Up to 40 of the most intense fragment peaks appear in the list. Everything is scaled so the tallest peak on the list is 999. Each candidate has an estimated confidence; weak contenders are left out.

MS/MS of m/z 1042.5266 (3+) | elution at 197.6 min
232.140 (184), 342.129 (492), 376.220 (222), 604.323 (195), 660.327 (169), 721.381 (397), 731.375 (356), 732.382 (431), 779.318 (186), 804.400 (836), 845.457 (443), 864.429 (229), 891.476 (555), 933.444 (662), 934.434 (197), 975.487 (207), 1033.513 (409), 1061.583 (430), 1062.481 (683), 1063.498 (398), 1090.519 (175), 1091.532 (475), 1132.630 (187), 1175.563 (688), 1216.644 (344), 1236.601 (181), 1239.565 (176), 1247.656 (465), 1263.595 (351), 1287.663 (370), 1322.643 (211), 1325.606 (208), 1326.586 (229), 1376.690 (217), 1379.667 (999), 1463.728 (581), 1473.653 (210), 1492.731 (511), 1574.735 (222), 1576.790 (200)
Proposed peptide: LFADAAAALQGFQTQ(deam)VLGFIEEGEAAMLGR
Confidence in the match: long shot, 30%
Close rivals: LFADAAAALQGFQTQVLGFIEEGEAAMLGR selected as M+1 - long shot, 25%; LFADAAAALQGFQ(deam)TQVLGFIEEGEAAMLGR - long shot, 20%; LFADAAAALQ(deam)GFQTQVLGFIEEGEAAMLGR - long shot, 10%
Protein's organism: Homo sapiens
Fragment matches (first sequence):
- y2, 232.140
- y8, 804.400
- y9, 933.444
- y10, 1062.481
- y11, 1175.563
- y12, 1322.643
- y13, 1379.667
- y14, 1492.731
- y18++, 975.487
- b7, 660.327
- b8, 731.375

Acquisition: The biological source of the sample is Homo sapiens. Sample details: material: colon mucosal biopsy (sigmoid colon); clinical group: healthy; treatment: formalin-fixed paraffin-embedded; time: 30 min at room temperature before stabilization; method: label-free nanoLC-MS/MS, Q Exactive Plus, positive HCD. The digesting enzyme was trypsin. MS2 fragmentation method: HCD.